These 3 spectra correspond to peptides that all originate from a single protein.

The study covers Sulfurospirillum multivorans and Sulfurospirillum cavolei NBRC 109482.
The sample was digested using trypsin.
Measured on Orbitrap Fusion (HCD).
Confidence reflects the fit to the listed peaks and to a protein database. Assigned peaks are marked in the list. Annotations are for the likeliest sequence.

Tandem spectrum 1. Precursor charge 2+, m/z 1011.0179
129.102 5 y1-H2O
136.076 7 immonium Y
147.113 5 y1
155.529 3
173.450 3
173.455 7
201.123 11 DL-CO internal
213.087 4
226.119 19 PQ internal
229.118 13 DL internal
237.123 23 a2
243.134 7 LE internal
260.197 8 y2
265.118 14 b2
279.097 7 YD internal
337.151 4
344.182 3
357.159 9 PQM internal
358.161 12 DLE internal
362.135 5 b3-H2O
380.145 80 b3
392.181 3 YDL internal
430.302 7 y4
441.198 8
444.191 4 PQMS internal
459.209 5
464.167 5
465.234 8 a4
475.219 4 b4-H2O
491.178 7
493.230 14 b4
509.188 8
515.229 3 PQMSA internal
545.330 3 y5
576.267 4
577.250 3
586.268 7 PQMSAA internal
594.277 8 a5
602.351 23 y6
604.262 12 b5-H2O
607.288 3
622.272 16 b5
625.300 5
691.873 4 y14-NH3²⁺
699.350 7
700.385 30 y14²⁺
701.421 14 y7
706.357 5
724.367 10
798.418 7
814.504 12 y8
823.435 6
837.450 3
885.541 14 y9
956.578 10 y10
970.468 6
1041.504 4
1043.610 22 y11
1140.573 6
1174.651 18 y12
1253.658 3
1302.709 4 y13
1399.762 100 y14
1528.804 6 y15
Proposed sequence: TYDLEPQMSAALVGDAVLK
Match confidence: 0.99
Could also be: none found

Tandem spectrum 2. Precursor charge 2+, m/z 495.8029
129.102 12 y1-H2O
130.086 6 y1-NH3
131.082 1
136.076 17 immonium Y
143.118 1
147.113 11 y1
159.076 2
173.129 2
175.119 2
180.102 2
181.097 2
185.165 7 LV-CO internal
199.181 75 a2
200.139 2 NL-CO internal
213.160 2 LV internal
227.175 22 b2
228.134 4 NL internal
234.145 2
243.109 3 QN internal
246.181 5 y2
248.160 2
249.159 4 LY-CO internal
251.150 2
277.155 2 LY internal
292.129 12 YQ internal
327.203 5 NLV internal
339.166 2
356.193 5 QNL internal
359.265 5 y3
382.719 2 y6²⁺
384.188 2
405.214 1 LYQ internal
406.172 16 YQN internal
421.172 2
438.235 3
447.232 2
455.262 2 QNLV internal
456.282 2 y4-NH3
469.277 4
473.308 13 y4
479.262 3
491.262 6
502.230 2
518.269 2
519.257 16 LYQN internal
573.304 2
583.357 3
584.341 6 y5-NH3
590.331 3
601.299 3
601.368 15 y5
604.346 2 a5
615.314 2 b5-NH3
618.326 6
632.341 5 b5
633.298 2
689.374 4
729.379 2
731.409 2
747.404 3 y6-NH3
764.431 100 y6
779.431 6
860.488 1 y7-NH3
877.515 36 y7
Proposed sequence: ILYQNLVK
Match confidence: 0.99
Could also be: none found

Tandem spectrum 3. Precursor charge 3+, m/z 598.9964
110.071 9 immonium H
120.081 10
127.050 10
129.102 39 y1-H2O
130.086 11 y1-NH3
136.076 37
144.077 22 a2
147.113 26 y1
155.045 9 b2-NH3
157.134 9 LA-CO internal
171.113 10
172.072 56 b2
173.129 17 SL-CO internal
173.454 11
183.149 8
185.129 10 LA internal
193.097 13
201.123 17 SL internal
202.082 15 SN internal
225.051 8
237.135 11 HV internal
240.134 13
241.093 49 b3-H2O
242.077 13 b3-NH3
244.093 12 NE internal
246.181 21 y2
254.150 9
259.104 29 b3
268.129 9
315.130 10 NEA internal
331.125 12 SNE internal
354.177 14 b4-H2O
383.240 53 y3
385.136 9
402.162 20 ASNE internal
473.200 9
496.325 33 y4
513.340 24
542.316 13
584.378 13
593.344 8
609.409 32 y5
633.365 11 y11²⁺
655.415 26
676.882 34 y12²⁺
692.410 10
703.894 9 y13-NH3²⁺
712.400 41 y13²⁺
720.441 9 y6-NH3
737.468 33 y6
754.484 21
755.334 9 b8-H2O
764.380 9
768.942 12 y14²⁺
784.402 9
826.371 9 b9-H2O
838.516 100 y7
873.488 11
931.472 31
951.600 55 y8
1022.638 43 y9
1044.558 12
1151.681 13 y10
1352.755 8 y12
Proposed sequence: NGSLASNEALTQLLHVK
Match confidence: 0.99
Could also be: none found

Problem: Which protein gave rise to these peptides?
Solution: 2,3-bisphosphoglycerate-independent phosphoglycerate mutase (gpmI, A0AA86AP14, Sulfurospirillum multivorans).

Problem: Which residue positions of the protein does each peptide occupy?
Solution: ILYQNLVK (76-83), NGSLASNEALTQLLHVK (90-106), TYDLEPQMSAALVGDAVLK (354-372).

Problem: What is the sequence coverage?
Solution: 9% of the protein: 44 of 496 residues.